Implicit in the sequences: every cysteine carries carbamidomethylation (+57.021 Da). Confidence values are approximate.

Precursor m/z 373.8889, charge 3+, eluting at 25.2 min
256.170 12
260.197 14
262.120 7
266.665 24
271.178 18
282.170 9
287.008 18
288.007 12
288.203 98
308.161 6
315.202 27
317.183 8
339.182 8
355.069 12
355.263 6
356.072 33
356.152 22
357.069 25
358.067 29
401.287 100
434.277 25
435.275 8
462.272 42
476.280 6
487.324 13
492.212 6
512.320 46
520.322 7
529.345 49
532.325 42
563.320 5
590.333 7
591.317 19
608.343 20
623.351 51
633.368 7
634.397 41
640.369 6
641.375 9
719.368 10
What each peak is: 288.20 (y2), 401.29 (y3), 529.35 (y4), 315.20 (b3), 462.27 (b4), 591.32 (b5), 719.37 (b6), 271.18 (y2-NH3), 512.32 (y4-NH3), 434.28 (a4), 563.32 (a5), 492.21 (int. SFEQ)
Ranking:
1. KVSFEQLLR (prob. 0.99)
Modifications: none; Chemical formula: C51H86N14O14; Monoisotopic mass: 1118.6448 Da; Matched intensity: 49%; Backbone bonds with an ion: 5 of 8; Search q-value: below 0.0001; Protein match: Peptide methionine sulfoxide reductase MsrA (msrA, Q1CWQ0); Protein's organism: Myxococcus xanthus; Order not fixed by the main ion series: K1-S3, L8-R9

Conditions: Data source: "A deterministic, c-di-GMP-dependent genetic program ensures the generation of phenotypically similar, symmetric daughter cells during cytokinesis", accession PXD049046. Material from Myxococcus xanthus was analysed. Sample conditions: material: cells; treatment: biotin 100 µM and cephalexin 35 µg/ml; time: 4 h; medium: 1% CTT liquid medium; extract: streptavidin enrichment of biotinylated proteins, on-bead tryptic digest. Protease used: trypsin. Fragmentation by HCD; spectra measured on Orbitrap Exploris 480.